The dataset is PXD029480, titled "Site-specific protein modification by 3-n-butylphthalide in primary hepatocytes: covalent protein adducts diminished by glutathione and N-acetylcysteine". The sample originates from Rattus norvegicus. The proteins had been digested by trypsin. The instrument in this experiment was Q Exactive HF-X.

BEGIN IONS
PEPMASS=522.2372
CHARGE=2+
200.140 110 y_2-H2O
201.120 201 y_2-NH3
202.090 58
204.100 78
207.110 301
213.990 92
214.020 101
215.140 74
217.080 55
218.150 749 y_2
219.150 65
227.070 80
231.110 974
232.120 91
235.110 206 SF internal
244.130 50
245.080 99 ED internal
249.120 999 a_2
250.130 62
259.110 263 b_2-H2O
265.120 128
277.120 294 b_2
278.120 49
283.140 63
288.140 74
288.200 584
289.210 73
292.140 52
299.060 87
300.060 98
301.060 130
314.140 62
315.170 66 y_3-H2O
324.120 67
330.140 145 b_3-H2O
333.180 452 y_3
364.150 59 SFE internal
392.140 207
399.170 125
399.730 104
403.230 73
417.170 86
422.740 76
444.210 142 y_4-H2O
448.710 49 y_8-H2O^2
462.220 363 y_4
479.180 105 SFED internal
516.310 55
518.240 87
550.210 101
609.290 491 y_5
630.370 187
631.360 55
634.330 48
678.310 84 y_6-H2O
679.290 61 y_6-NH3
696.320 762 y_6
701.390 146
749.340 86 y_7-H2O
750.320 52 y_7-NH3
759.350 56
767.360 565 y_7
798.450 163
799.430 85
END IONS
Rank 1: EFASFEDAK (very high)
Chemical formula: C47H66N10O17
Intensity explained: 55%
Bond coverage: 6 of 8
Measured neutral mass: 1042.460 Da
Termini: one end was not made by the enzyme
Residues whose order the peaks leave open: E1-F2, A8-K9